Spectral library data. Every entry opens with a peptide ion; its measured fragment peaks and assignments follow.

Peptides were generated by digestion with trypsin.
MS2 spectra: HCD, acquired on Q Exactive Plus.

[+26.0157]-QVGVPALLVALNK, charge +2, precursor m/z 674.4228
101.071 8 immonium Q
102.055 17
120.081 100
127.086 23 a1+
129.102 45 y1-H2O+
130.086 11 y1-NH3+
136.076 39
141.102 7
143.118 9
147.113 18 y1+
155.081 9 b1+
157.133 12
166.086 8
169.097 10
169.133 15
171.112 9
173.128 9
175.119 21
183.113 10
183.149 10
185.129 8
185.165 11
187.108 9
187.144 10
197.129 20
199.180 9
200.139 9
201.123 18
207.113 7
209.128 12
211.144 10
213.160 9
215.139 18
226.155 45 a2+
227.176 8
228.133 8
229.118 12
243.132 9
254.149 29 b2+
260.197 7
261.157 11 y2+
282.181 13 internal-PAL
294.144 8 b3-NH3+
311.171 37 b3+
326.171 8
365.218 9
382.246 8 a4+
395.266 12 internal-PALL
410.240 12 b4+
445.276 15 y4+
456.318 17
469.803 7 y9++
494.338 8
544.348 8 y5+
565.371 16 internal-PALLVA
571.339 7
657.431 8 y6+
683.321 7
796.408 19
847.495 7
909.490 14
918.526 11
938.602 53 y9+
1094.693 14 y11+
Certainty: fairly high

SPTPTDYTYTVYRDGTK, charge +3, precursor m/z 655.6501
136.076 35 immonium Y
143.118 9
147.113 18 y1+
157.097 40 a2+
171.113 34
173.129 12
175.119 14
185.092 38 b2+
187.144 42
188.038 31
197.128 10
199.108 21
201.123 16
205.064 77
205.095 17
215.139 14
217.081 8
229.117 8
247.128 37
262.085 10
268.165 8
273.126 19
286.140 14 b3+
304.150 9
305.182 25 y3+
314.134 22 internal-PTD
318.181 45
328.129 30
345.155 11
352.132 35
392.126 16
409.153 44
420.200 16
430.245 23
433.209 11
449.204 8
451.218 100
458.240 80
477.213 12
494.243 74
504.227 9
522.238 66
524.284 11
534.307 9
560.601 11 y14+++
588.280 10
591.279 16
683.837 14 y11++
739.373 19 y6+
741.346 13 y12++
791.873 12 y13++
792.373 15 y13++ isotope
823.393 21
838.447 12 y7+
840.398 34 y14++
882.400 9
922.466 10 y8-NH3+
939.488 28 y8+
991.474 22
1023.510 12
1096.542 13
1102.553 22 y9+
1203.600 21 y10+
1375.615 8
Certainty: fairly high